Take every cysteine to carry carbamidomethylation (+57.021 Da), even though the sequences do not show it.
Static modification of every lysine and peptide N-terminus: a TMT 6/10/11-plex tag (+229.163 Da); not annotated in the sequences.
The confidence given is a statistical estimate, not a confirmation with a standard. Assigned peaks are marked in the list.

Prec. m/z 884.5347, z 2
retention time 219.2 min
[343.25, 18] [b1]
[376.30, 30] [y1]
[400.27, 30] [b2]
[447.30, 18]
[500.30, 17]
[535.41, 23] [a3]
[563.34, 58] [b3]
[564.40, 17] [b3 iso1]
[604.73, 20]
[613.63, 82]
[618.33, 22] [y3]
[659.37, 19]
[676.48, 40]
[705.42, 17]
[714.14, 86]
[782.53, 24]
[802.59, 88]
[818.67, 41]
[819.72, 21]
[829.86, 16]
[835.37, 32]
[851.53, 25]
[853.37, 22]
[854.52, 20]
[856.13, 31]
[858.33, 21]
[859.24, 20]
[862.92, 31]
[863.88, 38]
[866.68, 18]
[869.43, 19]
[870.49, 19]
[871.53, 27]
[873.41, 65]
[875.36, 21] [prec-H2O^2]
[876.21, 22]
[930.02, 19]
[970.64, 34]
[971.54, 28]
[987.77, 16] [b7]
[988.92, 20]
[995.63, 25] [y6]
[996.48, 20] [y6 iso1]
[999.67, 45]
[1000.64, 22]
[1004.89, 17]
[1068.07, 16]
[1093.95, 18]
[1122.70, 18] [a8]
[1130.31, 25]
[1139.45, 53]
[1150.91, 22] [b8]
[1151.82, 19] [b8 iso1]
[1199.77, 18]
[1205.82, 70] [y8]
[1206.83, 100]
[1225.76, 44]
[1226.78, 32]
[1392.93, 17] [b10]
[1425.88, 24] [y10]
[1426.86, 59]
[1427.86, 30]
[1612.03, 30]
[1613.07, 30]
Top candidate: IGYPITLYLEK [confident]
Modifications: only the fixed ones; Formula: C80[13C]8H140N14[15N]2O21; Theoretical neutral mass: 1767.0588 Da; Bond coverage: 7 of 10; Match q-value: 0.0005; Observed mass: 1767.055 Da

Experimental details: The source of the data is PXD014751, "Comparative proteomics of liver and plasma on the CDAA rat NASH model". Sample source (organism): Rattus norvegicus. Experimental condition: strain: Han Wistar (RjHan:WI); time: 12 weeks on diet; diet: CDAA and CSAA animals mixed in one TMT plex. The protease used was trypsin. Fragmentation by CID; spectra measured on Orbitrap Fusion Lumos. Fragment masses are of low resolution, good to about 0.5 m/z.